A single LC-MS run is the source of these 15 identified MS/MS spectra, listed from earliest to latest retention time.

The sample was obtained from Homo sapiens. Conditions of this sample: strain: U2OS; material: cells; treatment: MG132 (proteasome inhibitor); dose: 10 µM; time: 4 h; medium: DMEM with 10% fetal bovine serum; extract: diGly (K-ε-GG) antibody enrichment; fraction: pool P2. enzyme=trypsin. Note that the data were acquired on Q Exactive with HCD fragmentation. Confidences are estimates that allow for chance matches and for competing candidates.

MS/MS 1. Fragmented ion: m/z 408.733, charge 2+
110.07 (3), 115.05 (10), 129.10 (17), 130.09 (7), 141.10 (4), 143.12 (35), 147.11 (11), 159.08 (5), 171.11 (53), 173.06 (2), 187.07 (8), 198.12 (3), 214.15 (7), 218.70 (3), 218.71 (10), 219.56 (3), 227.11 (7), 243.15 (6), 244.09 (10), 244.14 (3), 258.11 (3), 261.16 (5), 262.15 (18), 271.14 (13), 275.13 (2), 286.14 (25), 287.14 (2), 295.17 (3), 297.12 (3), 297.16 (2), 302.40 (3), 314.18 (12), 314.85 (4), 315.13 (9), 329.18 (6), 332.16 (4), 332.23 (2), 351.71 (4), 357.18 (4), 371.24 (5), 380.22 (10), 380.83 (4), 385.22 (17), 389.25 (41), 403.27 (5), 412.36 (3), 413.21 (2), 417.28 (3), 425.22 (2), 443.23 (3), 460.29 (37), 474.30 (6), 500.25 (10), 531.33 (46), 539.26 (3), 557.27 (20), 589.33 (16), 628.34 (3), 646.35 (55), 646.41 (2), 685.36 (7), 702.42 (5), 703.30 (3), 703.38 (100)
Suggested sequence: LGDAAK(gg)K [90%] / LGDAAKK(gg) [5%]
The doubt is over which residue is modified.
Intensity explained: 71%
What each peak is (top candidate):
mz,ion
703.38,y6
646.35,y5
171.11,b2
531.33,y4
389.25,y2
460.29,y3
143.12,a2
286.14,b3
385.22,int AAK(gg)
129.10,y1-18
314.18,int AK(gg)
147.11,y1
500.25,int DAAK(gg)
244.09,int GDA
315.13,int GDAA
187.07,int DA
130.09,y1-17
685.36,y6-18
329.18,a4
371.24,y2-18
159.08,int DA-28
357.18,b4
628.34,y5-18
258.11,int DAA
173.06,int GD

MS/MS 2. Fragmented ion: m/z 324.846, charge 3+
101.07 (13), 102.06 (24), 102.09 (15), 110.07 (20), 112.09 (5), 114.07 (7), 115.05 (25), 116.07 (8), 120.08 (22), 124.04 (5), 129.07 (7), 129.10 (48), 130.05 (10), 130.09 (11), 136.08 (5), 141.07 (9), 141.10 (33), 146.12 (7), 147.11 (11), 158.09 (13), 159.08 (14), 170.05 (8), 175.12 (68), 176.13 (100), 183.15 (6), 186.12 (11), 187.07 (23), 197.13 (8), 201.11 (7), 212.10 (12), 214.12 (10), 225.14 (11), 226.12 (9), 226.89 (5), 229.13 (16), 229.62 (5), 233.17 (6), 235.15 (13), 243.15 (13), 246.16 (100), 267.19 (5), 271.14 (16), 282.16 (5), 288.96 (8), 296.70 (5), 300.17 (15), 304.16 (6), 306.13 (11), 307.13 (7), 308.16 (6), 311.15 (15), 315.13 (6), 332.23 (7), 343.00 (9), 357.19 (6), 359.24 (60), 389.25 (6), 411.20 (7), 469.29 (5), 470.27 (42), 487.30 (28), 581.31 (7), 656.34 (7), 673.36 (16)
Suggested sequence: GK(gg)GEQIAR [99%]
Intensity explained: 41%
What each peak is:
mz,ion
246.16,y2
175.12,y1
359.24,y3
470.27,y4-17
487.30,y4
102.06,E immonium
673.36,y6
229.13,y2-17
300.17,b2
158.09,y1-17
101.07,Q immonium
656.34,y6-17
315.13,int GEQ
357.19,b3
112.09,R-17 immonium
469.29,y4-18
282.16,b2-18

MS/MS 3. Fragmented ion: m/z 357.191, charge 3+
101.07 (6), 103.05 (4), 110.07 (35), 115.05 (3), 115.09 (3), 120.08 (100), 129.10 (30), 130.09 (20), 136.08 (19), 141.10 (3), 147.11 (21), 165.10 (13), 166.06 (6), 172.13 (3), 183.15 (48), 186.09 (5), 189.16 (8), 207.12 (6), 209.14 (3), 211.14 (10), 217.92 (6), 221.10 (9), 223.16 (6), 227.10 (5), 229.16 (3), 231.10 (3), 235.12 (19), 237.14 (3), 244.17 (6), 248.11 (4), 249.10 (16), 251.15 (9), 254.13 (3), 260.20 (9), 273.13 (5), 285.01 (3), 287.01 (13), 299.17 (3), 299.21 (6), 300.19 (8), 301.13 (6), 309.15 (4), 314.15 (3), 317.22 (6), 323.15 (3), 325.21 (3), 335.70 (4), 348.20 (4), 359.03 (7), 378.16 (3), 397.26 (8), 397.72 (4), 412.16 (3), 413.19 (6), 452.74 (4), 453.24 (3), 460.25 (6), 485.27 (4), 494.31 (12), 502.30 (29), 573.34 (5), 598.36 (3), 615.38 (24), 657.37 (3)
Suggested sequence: FQHYPHIK [99%]
Intensity explained: 44%
What each peak is:
mz,ion
120.08,F immonium
110.07,H immonium
129.10,y1-18
147.11,y1
130.09,y1-17
136.08,Y immonium
494.31,y4
260.20,y2
397.26,y3
101.07,Q immonium
413.19,b3
397.72,y6^2
348.20,int PHI
453.24,y7-17^2
657.37,y5

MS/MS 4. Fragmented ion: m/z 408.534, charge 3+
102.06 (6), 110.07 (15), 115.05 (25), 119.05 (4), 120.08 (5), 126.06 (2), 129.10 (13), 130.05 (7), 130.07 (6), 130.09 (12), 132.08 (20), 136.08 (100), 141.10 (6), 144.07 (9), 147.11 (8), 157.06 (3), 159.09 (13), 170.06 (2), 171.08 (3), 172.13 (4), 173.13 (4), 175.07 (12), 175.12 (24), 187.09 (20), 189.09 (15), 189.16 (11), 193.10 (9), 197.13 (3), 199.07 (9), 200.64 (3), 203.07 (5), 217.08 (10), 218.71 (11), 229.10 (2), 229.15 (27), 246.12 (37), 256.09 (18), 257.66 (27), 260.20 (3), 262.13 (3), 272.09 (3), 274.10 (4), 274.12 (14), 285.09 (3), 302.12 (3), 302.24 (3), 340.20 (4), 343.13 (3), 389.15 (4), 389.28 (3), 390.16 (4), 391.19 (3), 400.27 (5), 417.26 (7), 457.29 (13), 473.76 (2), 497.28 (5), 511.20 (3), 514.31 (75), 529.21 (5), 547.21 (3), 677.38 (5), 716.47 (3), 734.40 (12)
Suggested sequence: SWDTGYPK(gg)R [99%]
Intensity explained: 56%
What each peak is:
mz,ion
136.08,Y immonium
514.31,y3
246.12,a2
257.66,y3^2
175.12,y1
256.09,int DTG-18
189.09,int DT-28
274.12,b2
159.09,W immonium
734.40,y5
217.08,int DT
199.07,int DT-18
417.26,y2
677.38,y4
497.28,y3-17
529.21,b5-18
274.10,int DTG
340.20,int PK(gg)
389.15,b3
547.21,b5
302.12,int WD

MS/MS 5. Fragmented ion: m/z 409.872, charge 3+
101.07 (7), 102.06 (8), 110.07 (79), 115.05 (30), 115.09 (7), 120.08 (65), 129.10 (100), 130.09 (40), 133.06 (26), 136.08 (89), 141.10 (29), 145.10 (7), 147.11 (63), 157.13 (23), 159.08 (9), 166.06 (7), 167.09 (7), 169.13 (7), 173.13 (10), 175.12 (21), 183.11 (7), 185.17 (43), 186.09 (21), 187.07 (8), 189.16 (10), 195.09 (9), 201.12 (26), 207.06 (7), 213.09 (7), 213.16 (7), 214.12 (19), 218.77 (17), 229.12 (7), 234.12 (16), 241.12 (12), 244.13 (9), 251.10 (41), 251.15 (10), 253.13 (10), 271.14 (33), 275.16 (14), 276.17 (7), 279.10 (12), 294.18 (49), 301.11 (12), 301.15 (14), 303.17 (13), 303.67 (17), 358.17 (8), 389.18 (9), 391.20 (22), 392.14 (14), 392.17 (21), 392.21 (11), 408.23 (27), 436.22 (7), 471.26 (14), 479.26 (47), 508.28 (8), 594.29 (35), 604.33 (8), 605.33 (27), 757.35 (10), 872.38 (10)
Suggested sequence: IK(gg)DYDANFK [99%]
Intensity explained: 43%
What each peak is:
mz,ion
129.10,y1-18
136.08,Y immonium
120.08,F immonium
147.11,y1
294.18,y2
479.26,y4
130.09,y1-17
594.29,y5
408.23,y3
391.20,y3-17
471.26,b3
301.11,int DAN
872.38,y7
757.35,y6
276.17,y2-18

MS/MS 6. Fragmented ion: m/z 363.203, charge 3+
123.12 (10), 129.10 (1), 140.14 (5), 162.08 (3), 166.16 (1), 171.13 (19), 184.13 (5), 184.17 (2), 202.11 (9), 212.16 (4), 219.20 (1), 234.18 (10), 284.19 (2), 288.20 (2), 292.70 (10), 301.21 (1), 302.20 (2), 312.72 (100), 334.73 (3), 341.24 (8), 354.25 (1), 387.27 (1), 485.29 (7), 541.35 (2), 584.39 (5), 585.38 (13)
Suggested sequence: M(ox)K(gg)PDVVLR [90%]
Intensity explained: 1%
What each peak is:
mz,ion
288.20,y2
387.27,y3

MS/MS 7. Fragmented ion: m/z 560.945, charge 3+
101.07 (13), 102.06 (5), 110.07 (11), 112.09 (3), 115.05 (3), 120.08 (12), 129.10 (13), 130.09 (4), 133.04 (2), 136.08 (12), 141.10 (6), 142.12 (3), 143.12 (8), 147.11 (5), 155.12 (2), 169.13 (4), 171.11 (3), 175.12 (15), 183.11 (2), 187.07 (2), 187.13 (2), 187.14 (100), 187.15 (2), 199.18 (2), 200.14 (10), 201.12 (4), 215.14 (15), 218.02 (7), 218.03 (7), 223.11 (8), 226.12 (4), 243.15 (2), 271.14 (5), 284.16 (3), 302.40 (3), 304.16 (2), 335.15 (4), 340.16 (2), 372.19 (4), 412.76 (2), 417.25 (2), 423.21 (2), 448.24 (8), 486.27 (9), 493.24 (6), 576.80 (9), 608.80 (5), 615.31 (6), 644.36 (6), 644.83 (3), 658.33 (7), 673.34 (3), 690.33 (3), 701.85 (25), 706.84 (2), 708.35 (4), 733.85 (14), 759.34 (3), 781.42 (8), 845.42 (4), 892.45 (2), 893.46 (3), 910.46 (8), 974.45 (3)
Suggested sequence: TLSYK(gg)EHM(ox)ILC(cam)R [99%]
Intensity explained: 63%
What each peak is:
mz,ion
187.14,a2
701.85,y10-64^2
175.12,y1
215.14,b2
733.85,y10^2
136.08,Y immonium
110.07,H immonium
576.80,y8-64^2
781.42,y6-64
448.24,y3
910.46,y7-64
658.33,y9-64^2
644.36,y5-64
493.24,int SYK(gg)
608.80,y8^2
102.06,E immonium
201.12,int LS
708.35,y5
845.42,y6
335.15,y2
372.19,int K(gg)E
974.45,y7
690.33,y9^2
112.09,R-17 immonium
284.16,b3-18
423.21,y6^2
183.11,int LS-18
133.04,C(cam) immonium

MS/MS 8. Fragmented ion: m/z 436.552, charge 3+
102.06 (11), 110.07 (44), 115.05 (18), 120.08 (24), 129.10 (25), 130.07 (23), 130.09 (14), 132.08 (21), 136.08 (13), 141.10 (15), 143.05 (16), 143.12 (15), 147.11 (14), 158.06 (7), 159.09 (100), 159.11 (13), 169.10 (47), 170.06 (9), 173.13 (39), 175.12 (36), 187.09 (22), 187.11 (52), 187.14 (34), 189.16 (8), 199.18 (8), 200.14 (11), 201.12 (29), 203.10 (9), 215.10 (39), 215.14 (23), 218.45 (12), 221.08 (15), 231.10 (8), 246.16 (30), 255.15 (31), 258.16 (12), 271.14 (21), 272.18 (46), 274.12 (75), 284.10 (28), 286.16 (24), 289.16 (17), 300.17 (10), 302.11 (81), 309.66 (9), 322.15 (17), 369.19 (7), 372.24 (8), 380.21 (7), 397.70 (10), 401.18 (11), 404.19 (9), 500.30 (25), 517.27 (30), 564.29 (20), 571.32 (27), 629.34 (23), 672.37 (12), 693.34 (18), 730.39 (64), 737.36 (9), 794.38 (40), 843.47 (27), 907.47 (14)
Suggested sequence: VDWLTEK(gg)M(ox)R [99%]
Intensity explained: 34%
What each peak is:
mz,ion
159.09,W immonium
730.39,y5-64
187.11,a2
794.38,y5
215.10,b2
175.12,y1
843.47,y6-64
500.30,y3-64
629.34,y4-64
564.29,y3
693.34,y4
322.15,y2
907.47,y6
258.16,y2-64
401.18,b3
102.06,E immonium
397.70,y5^2

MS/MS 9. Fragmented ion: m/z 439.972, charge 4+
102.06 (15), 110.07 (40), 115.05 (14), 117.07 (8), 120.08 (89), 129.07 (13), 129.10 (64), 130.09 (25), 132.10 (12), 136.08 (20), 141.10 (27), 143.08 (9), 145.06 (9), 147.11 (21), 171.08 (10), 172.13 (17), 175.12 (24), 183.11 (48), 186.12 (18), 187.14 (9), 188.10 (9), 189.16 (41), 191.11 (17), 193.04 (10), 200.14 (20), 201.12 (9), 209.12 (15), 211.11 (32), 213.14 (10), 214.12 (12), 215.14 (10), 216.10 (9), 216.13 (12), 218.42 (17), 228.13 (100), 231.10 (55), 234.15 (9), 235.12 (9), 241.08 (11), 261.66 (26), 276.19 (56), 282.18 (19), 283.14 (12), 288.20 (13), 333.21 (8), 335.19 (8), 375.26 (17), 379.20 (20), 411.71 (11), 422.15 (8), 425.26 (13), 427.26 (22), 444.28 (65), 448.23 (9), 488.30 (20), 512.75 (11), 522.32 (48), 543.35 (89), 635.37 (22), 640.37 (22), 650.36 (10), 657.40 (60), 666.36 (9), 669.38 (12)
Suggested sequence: NTGSK(gg)IEEDFPHIR [90%]
Intensity explained: 22%
What each peak is:
mz,ion
120.08,F immonium
522.32,y4
110.07,H immonium
261.66,y4^2
175.12,y1
102.06,E immonium
288.20,y2
425.26,y3
669.38,y5
512.75,y8-18^2
213.14,y3^2
216.10,b2
188.10,a2
448.23,y7-18^2
335.19,y5^2

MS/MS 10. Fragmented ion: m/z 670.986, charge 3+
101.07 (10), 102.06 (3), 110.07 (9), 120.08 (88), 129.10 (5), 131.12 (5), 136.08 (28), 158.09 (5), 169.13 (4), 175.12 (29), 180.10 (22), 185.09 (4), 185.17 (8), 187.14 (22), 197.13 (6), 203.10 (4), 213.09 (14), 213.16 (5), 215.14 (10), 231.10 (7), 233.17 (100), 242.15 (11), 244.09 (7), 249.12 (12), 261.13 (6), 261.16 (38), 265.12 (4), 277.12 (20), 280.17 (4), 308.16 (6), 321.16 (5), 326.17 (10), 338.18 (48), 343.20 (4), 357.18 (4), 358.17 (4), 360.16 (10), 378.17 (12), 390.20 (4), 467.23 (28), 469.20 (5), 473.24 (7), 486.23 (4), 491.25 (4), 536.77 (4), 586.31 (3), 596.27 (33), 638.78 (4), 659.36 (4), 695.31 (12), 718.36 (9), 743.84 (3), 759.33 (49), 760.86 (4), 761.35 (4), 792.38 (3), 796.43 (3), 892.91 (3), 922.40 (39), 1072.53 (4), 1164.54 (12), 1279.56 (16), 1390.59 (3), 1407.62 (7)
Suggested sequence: IFETLQDK(gg)YYEEYR [99%]
Intensity explained: 84%
What each peak is:
mz,ion
233.17,a2
120.08,F immonium
759.33,y5
338.18,y2
922.40,y6
261.16,b2
596.27,y4
175.12,y1
136.08,Y immonium
467.23,y3
187.14,int TL-28
277.12,int FE
1279.56,y8
213.09,int ET-18
1164.54,y7
249.12,int FE-28
378.17,int FET
695.31,y9-18^2
242.15,int LQ
360.16,int FET-18
215.14,int TL
101.07,Q immonium
231.10,int ET
1407.62,y9
473.24,b4-18
244.09,int QD
197.13,int TL-18
158.09,y1-17
321.16,y2-17
760.86,y10^2
358.17,int DK(gg)
536.77,b8-17^2
390.20,b3
343.20,int TLQ
491.25,b4
486.23,int QDK(gg)
1072.53,b8-17
203.10,int ET-28
357.18,int LQD
102.06,E immonium
1390.59,y9-17

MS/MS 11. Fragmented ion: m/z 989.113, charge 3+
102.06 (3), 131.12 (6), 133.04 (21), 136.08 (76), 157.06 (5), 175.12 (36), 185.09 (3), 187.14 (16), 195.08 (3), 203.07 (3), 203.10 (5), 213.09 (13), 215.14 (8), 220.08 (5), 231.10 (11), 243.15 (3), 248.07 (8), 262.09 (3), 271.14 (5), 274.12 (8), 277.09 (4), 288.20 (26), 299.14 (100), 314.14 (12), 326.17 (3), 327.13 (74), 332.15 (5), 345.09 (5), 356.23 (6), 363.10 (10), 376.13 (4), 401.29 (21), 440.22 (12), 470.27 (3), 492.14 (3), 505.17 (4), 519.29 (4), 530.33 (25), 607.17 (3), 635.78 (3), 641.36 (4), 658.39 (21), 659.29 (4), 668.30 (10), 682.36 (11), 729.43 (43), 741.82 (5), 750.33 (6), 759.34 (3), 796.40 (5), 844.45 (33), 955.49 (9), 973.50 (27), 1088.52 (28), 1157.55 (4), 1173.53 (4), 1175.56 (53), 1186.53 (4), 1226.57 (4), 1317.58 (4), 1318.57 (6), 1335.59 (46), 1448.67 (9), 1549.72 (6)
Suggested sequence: YYLK(gg)NNM(ox)ETETLC(cam)SDEDAQELLR [99%]
Intensity explained: 95%
What each peak is:
mz,ion
299.14,a2
136.08,Y immonium
327.13,b2
1175.56,y10
1335.59,y11
729.43,y6
175.12,y1
844.45,y7
1088.52,y9
973.50,y8
288.20,y2
530.33,y4
401.29,y3
658.39,y5
133.04,C(cam) immonium
187.14,int TL-28
213.09,int ET-18
314.14,int TET-18
440.22,b3
231.10,int ET
682.36,b4
363.10,int C(cam)SD
668.30,y11^2
1448.67,y12
955.49,y8-18
215.14,int TL
274.12,int LC(cam)
248.07,int C(cam)S
750.33,b11-18^2
356.23,int LK(gg)
1318.57,y11-17
1549.72,y13
332.15,int TET
345.09,int C(cam)SD-18
220.08,int C(cam)S-28
203.10,int ET-28
796.40,b5
505.17,int NNM(ox)E
1157.55,y10-18
277.09,int M(ox)E
659.29,y11-18^2
1317.58,y11-18
1186.53,b8
641.36,y5-17
376.13,int NNM(ox)
519.29,int YLK(gg)
102.06,E immonium
635.78,b9-17^2
759.34,b11^2
492.14,int C(cam)SDE
262.09,int NM(ox)
470.27,int LK(gg)N
203.07,int SD

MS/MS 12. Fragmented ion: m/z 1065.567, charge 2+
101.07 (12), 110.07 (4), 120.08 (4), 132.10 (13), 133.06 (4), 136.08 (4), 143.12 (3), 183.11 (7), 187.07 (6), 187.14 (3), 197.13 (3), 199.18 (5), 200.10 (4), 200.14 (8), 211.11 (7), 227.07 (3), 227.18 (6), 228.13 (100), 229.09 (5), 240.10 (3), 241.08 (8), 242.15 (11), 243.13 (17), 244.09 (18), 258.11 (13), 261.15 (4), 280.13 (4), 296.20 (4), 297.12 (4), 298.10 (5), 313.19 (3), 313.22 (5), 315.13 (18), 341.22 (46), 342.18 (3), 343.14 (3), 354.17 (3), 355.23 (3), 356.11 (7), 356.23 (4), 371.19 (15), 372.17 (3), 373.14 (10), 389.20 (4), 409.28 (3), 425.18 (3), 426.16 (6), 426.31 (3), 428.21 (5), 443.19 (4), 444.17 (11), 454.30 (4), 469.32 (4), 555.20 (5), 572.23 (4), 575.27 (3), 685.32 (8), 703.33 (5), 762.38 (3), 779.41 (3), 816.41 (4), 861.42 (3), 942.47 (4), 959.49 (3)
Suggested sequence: LNILNNNYK(gg)ILQADQEL [99%]
Intensity explained: 82%
What each peak is:
mz,ion
228.13,b2
341.22,b3
244.09,int DQ
315.13,int QAD
243.13,y2-18
371.19,y3-18
132.10,y1
258.11,int QE
101.07,Q immonium
242.15,int LQ
444.17,int ADQE
373.14,int DQE
685.32,y6-18
200.14,a2
211.11,b2-17
187.07,int AD
227.18,int IL
313.22,a3
428.21,int LQAD
199.18,int IL-28
229.09,int NN
703.33,y6
942.47,b8-17
443.19,int QADQ
389.20,y3
454.30,b4
136.08,Y immonium
356.23,int K(gg)I
469.32,int K(gg)IL
261.15,y2
816.41,y7
200.10,int QA
313.19,int LQA
355.23,int ILQ
240.10,int QE-18
959.49,b8
575.27,y5
779.41,b7-17
372.17,y3-17
343.14,int NNN
342.18,int LNN
426.31,a4

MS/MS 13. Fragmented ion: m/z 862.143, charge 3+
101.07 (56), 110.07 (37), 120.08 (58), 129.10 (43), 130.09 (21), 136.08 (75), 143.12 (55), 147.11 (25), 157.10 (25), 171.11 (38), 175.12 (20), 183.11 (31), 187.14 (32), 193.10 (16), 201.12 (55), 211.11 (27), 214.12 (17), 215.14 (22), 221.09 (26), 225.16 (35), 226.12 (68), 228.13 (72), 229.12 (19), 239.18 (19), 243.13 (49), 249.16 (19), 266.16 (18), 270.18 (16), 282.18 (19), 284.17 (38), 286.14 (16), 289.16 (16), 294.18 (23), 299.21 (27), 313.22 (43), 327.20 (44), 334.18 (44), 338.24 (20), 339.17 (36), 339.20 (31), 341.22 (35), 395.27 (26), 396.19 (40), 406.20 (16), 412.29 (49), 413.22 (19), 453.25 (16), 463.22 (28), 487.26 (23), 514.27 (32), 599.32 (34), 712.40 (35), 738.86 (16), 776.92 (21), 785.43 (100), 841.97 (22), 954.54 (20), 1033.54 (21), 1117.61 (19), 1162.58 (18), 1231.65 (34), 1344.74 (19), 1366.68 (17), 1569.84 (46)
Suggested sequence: VGLGLGYLELPQINYK(gg)LSVEHK [99%]
Intensity explained: 52%
What each peak is:
mz,ion
785.43,y12^2
136.08,Y immonium
228.13,int GLG
101.07,Q immonium
1569.84,y12
334.18,int LGY
327.20,b4
129.10,a2
396.19,y3-17
284.17,y2
110.07,H immonium
341.22,int GLGL
712.40,y6
1231.65,y9
599.32,y5
339.20,int LPQ
463.22,int GYLE
299.21,a4
157.10,b2
147.11,y1
841.97,y13^2
776.92,y12-17^2
130.09,y1-17
954.54,y7
413.22,y3
1117.61,y8
1344.74,y10
266.16,y2-18
406.20,int YLE
453.25,int PQIN
270.18,b3
Further peaks fit a co-eluting peptide: EVQGFESATFLGYFK, charge 2, m/z 861.92; its peaks: b2 229.12, y2 294.18, y4 514.27, y9 1033.54, y10 1162.58, y12 1366.68

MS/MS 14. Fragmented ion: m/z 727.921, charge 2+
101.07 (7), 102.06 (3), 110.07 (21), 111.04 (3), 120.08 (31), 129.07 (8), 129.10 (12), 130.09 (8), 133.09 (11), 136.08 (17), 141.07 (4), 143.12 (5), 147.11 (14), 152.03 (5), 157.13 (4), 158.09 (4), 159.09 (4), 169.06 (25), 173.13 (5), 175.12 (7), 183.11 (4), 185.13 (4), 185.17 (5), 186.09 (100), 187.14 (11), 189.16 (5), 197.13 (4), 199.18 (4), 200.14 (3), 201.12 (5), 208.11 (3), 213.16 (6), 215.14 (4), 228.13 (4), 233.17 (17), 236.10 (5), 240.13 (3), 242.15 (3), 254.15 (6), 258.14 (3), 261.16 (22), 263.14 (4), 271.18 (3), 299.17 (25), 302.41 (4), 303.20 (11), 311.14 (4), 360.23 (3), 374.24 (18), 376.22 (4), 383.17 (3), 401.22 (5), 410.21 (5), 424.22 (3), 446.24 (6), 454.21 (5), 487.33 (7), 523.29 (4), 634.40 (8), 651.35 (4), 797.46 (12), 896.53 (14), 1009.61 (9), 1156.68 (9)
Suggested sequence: GQIFIVYFIAGVK [90%]
Intensity explained: 75%
What each peak is:
mz,ion
186.09,b2
120.08,F immonium
169.06,b2-17
299.17,b3
261.16,int IF
374.24,y4
136.08,Y immonium
233.17,int IF-28
147.11,y1
896.53,y8
797.46,y7
129.10,y1-18
303.20,y3
1009.61,y9
1156.68,y10
130.09,y1-17
634.40,y6
129.07,int AG
487.33,y5
101.07,Q immonium
446.24,b4
213.16,int IV
185.17,int IV-28
410.21,int VYF
311.14,int YF
523.29,int FIVY
263.14,int VY
157.13,int IA-28
158.09,a2
185.13,int IA
228.13,int AGV
376.22,int IVY
242.15,int QI
271.18,a3
424.22,int YFI
360.23,int FIV

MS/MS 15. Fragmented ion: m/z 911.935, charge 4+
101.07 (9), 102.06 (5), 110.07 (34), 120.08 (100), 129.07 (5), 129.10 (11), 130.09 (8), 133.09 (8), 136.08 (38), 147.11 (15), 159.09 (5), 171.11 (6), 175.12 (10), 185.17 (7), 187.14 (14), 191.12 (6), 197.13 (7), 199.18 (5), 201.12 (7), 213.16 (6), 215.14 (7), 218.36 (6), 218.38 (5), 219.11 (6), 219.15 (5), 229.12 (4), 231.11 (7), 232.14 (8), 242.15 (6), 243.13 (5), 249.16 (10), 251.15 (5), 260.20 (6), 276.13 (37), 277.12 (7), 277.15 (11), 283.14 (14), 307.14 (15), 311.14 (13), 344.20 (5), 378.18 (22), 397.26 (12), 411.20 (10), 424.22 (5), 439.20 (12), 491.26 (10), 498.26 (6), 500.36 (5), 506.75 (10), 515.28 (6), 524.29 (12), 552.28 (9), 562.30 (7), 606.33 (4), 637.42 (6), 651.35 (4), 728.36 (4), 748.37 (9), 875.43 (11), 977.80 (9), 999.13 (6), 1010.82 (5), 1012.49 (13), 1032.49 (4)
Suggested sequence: GAFYLVFEYM(ox)DHDLM(ox)GLLESGLVHFSEDHIK [90%]
Intensity explained: 70%
What each peak is:
mz,ion
120.08,F immonium
136.08,Y immonium
276.13,b3
110.07,H immonium
147.11,y1
283.14,int FY-28
311.14,int FY
1012.49,y8
397.26,y3
439.20,b4
524.29,a5
277.15,int YL
875.43,y7
129.10,y1-18
249.16,int YL-28
506.75,y8^2
411.20,a4
101.07,a2
552.28,b5
130.09,y1-17
185.17,int LV-28
215.14,int LE-28
277.12,int FE
201.12,int DL-28
260.20,y2
191.12,int AF-28
213.16,int LV
171.11,int GL
219.11,int AF
243.13,int LE
102.06,E immonium
251.15,int HI
424.22,int FYL
129.07,b2
728.36,y6
229.12,int DL
651.35,b6